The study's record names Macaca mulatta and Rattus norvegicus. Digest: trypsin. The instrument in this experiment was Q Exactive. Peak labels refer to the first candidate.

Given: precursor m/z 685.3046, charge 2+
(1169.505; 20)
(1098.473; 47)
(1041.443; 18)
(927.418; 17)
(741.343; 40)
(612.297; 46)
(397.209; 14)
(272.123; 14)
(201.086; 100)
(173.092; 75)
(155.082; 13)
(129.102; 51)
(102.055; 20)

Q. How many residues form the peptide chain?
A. Residues: 14.

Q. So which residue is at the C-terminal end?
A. Residue: lysine (K).

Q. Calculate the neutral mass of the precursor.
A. With 1.00728 as the proton mass, (m/z − 1.00728) × 2 = 1368.595 Da.

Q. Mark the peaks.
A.
mz,ion
102.055,Imm-E
129.102,y1-H2O
173.092,a2
201.086,b2
272.123,b3
397.209,y3
612.297,y6
741.343,y7
927.418,y8
1041.443,y10
1098.473,y11
1169.505,y12

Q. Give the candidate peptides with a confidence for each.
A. AEAGGGWEGSASYK
Match probability: 99%

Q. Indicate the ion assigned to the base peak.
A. m/z 201.086 = b2; the first 2 residues (AE), charge 1+.

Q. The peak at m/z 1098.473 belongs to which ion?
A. You are looking at y11 at m/z 1098.473, which corresponds to the last 11 residues (GGGWEGSASYK), charge 1+.